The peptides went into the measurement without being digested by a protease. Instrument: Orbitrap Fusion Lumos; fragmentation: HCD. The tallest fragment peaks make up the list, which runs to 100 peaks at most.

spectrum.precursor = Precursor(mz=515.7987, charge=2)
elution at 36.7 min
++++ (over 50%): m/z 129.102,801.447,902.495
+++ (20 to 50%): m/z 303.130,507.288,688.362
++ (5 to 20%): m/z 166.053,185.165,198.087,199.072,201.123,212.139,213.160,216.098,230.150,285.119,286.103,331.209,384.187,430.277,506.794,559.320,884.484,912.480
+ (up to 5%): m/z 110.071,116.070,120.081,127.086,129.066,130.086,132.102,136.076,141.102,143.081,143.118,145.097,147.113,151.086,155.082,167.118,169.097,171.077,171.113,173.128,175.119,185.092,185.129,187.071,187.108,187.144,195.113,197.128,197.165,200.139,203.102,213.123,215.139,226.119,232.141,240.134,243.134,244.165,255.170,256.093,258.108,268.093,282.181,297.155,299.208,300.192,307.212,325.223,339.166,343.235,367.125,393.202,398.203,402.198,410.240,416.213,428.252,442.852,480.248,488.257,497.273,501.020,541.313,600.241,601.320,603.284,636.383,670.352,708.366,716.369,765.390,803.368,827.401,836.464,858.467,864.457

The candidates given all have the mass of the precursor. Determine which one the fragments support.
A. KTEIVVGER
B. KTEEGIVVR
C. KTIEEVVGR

C, namely KTIEEVVGR.

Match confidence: 99%
Fragment assignments: 175.119 y1, 187.144 TI-CO internal, 197.128 TI-H2O internal, 212.139 b2-H2O, 213.123 b2-NH3, 215.139 TI internal, 230.150 b2, 232.141 y2, 243.134 IE internal, 325.223 b3-H2O, 331.209 y3, 343.235 b3, 430.277 y4, 506.794 parent-H2O++, 507.288 parent-NH3++, 541.313 y5-H2O, 559.320 y5, 601.320 b5, 670.352 y6-H2O, 688.362 y6, 801.447 y7, 884.484 y8-H2O, 902.495 y8